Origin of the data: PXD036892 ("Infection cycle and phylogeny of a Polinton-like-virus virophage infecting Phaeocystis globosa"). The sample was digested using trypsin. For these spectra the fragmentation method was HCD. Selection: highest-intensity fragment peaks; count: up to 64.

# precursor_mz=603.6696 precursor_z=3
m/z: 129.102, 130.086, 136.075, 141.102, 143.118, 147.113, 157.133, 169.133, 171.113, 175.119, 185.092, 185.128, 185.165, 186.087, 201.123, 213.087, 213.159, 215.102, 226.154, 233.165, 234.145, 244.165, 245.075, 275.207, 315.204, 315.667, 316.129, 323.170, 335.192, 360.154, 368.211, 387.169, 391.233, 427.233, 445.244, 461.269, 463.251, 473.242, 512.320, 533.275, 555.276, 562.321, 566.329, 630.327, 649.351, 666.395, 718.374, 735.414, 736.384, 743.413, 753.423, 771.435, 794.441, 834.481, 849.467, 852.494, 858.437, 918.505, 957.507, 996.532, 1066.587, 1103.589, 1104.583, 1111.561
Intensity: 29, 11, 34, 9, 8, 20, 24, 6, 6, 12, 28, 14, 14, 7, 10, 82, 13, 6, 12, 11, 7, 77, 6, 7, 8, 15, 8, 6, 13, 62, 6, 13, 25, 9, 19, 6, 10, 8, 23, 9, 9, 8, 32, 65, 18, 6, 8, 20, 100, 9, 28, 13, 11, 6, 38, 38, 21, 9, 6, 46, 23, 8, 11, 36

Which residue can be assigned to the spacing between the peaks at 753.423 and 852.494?
The gap amounts to 99.071; the matching residue is valine (V) at residue mass 99.068.

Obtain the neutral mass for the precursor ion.
The value is 1807.987 Da, the product of (m/z − 1.00728) and 3.

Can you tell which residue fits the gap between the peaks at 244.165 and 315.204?
The match is alanine (A): gap 71.039, residue mass 71.037.

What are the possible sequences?
KGVNLPGSVVDLPAM[Oxidation]APK [confident]

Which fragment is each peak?
y1-18 at 129.102, y1-17 at 130.086, y1 at 147.113, y2-18 at 226.154, y2 at 244.165, y3 at 315.204, y6^2+ at 315.667, b8-18^2+ at 368.211, PAM[Oxidation]A internal at 387.169, b5 at 512.320, y5 at 533.275, PGSVVD internal at 555.276, y6-64 at 566.329, y6 at 630.327, y13^2+ at 649.351, b7 at 666.395, b8-18 at 735.414, y7 at 743.413, b8 at 753.423, y8-64 at 794.441, b9-18 at 834.481, b9 at 852.494, y8 at 858.437, y9 at 957.507, b11 at 1066.587